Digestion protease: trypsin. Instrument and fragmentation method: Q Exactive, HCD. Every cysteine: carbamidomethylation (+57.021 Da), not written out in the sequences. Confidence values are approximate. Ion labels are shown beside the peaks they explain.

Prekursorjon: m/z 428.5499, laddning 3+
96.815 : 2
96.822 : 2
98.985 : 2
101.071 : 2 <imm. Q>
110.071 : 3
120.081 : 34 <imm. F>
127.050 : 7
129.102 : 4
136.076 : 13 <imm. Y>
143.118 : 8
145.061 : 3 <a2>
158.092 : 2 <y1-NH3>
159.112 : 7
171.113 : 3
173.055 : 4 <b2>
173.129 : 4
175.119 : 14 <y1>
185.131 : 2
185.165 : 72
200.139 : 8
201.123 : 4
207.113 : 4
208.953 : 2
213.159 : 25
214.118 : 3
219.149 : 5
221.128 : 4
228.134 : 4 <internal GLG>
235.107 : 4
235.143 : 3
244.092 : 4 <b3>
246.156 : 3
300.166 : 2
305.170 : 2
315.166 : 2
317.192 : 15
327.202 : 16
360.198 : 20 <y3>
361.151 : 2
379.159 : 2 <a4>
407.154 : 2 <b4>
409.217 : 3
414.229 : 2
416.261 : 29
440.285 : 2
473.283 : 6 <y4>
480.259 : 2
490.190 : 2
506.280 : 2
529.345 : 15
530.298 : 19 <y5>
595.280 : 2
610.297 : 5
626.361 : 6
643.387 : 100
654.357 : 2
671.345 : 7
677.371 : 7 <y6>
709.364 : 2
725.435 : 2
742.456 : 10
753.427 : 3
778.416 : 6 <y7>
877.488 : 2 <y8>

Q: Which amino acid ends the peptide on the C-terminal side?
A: The residue is arginine (R).

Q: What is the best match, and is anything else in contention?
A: GDAYVTFGLGQR [0.99]

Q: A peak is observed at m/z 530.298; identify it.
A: At m/z 530.298 the ion is y5, which denotes the last 5 residues (GLGQR), charge 1+.

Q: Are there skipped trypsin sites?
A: No, none.

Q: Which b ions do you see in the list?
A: b2, b3 and b4.

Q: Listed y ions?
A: y1, y3, y4, y5, y6, y7 and y8.